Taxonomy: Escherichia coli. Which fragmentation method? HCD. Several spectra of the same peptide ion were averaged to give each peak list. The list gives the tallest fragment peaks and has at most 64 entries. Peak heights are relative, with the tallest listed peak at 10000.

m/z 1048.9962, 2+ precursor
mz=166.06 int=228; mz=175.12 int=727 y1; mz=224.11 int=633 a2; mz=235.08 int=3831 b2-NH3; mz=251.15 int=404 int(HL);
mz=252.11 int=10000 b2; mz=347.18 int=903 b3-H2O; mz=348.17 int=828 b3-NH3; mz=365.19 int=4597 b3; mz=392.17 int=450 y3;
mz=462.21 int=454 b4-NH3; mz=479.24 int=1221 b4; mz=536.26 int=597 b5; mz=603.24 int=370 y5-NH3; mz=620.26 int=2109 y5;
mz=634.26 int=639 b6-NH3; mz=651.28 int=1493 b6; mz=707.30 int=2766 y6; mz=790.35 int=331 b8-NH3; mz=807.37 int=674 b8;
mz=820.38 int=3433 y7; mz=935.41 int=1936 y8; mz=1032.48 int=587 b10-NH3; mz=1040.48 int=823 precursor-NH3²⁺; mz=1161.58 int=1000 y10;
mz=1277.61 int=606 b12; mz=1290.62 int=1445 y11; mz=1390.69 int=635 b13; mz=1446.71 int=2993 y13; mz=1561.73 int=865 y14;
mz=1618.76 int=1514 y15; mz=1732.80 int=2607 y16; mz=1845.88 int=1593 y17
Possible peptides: {"NHLNGN(deam)GVEIIDISPMGC(cam)R": "almost certain"}
Modified residues: deamidation on N6 and carbamidomethylation on C18
Elemental formula: C86H141N27O30S2
Cleavages seen: 13 of 18
Taxon: Escherichia coli
Residues the ladder does not order: N1-H2, G7-V8, P15-M16, G17-C18